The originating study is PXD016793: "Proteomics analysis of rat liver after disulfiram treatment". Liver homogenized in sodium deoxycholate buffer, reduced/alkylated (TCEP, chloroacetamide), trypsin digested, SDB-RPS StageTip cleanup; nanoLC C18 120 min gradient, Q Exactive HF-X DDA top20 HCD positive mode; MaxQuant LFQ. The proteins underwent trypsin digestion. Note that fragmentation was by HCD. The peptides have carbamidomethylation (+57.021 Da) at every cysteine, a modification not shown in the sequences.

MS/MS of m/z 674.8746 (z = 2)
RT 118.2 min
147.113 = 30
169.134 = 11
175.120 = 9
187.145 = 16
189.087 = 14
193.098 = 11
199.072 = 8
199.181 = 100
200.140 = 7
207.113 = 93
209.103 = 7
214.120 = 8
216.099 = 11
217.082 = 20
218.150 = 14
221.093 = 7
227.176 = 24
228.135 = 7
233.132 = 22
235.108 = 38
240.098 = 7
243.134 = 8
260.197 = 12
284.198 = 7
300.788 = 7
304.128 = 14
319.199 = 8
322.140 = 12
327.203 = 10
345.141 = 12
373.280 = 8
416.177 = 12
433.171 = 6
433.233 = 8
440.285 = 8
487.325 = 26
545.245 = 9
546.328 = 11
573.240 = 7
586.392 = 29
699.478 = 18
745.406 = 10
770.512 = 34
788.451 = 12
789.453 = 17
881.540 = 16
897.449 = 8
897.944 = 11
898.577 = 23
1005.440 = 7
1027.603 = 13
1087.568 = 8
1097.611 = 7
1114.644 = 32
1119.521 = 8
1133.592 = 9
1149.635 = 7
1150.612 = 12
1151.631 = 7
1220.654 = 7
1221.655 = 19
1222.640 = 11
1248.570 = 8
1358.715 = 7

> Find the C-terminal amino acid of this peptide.
K, lysine.

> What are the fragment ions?
147.11 is y1+ +K, 260.20 is y2+ +L, 373.28 is y3+ +L, 487.33 is y4+ +N, 586.39 is y5+ +V, 699.48 is y6+ +I, 770.51 is y7+ +A, 898.58 is y8+ +Q, 1027.60 is y9+ +E, 1114.64 is y10+ +S, 235.11 is b2+ +AY, 322.14 is b3+ +S, 881.54 is y8-NH3+, 1097.61 is y10-NH3+, 304.13 is b3-H2O+, 433.17 is b4-H2O+, 207.11 is a2+, 189.09 is SE-CO internal, 199.07 is SE-H2O internal, 199.18 is LL-CO internal, 200.14 is NL-CO internal, 214.12 is VN internal, 217.08 is SE internal, 227.18 is LL internal, 228.14 is NL internal, 284.20 is AIV internal, 327.20 is IVN internal, 345.14 is SEQ internal, 416.18 is SEQA internal, 440.29 is IVNL internal

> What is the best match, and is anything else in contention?
AYSEQAIVNLLK
Est. probability: 0.99
Lower-ranked matches: none close

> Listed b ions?
b2 and b3.

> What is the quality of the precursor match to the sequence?
Against the calculated m/z of 674.8772, the error is -3.8 ppm.